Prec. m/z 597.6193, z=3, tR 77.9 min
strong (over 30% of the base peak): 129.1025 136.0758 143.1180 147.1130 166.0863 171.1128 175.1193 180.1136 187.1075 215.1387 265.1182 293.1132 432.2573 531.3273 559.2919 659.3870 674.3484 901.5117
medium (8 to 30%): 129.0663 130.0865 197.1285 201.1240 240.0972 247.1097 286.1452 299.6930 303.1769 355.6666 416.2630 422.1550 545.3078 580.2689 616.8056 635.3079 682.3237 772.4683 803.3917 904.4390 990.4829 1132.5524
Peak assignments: 175.1193 y(1), 247.1097 b(2), 303.1769 y(2), 416.2630 y(3), 545.3078 y(4), 635.3079 y(10)(2+), 674.3484 y(5), 803.3917 y(6), 904.4390 y(7), 1132.5524 y(9)
Leading candidate: VM(+15.99)FQHDLTEEEIQR
Certainty: near certain, 99%
Monoisotopic mass: 1789.8305 Da | Precursor error: +3.1 ppm | Bond coverage: 10 of 13 | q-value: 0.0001 | From protein: Serine palmitoyltransferase 1 (sptl-1, P91079) | Neutral mass: 1789.836 Da | Order taken from the database: V1-M2, F3-Q4, D6-L7

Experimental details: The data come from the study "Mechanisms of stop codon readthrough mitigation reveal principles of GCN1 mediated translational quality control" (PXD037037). Species listed for the study: Caenorhabditis elegans and Homo sapiens. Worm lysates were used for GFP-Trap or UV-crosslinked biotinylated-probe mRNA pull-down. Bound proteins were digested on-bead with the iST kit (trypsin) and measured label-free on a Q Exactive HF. Proteolysis was carried out with trypsin. The peptide ions were fragmented by HCD; the mass spectrometer was Q Exactive HF.